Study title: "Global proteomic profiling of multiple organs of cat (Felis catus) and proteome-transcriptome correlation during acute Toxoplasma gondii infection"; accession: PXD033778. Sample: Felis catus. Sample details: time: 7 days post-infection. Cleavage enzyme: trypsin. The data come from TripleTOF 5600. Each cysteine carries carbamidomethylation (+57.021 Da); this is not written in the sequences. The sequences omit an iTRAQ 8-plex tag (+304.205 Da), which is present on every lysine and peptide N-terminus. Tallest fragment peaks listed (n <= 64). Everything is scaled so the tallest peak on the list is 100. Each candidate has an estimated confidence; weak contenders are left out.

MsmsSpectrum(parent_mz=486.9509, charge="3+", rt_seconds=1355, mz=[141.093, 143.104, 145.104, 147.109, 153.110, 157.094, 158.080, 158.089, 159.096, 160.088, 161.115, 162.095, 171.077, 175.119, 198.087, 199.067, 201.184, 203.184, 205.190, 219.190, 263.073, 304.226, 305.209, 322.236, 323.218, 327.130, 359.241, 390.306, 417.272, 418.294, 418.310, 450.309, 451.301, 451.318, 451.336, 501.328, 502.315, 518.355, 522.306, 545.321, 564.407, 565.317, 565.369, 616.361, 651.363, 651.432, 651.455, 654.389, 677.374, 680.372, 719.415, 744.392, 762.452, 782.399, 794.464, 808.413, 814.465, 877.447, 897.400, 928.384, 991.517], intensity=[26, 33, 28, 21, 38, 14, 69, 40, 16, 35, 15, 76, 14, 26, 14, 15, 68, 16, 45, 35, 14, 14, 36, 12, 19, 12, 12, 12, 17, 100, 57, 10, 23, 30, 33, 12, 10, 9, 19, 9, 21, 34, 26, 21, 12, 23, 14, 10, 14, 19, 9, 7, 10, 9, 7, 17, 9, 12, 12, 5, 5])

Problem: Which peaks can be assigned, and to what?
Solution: 451.32 -> y1 | 564.41 -> y2 | 651.43 -> y3 | 418.29 -> b1 | 680.37 -> b3 | 808.41 -> b4 | 762.45 -> y4-17 | 616.36 -> b3-64 | 877.45 -> b5-18 | 991.52 -> b6-17 | 390.31 -> a1

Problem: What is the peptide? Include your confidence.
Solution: LM[+15.9949]DQSLK (confidence 0.98)

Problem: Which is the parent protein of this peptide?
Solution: Tropomyosin 3 (TPM3, A0ABI7ZJ59), residues 200 to 206.

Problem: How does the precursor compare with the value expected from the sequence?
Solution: The calculated m/z equals 486.9531; accordingly, the error equals -4.4 ppm.

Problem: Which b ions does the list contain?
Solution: b1, b3 and b4.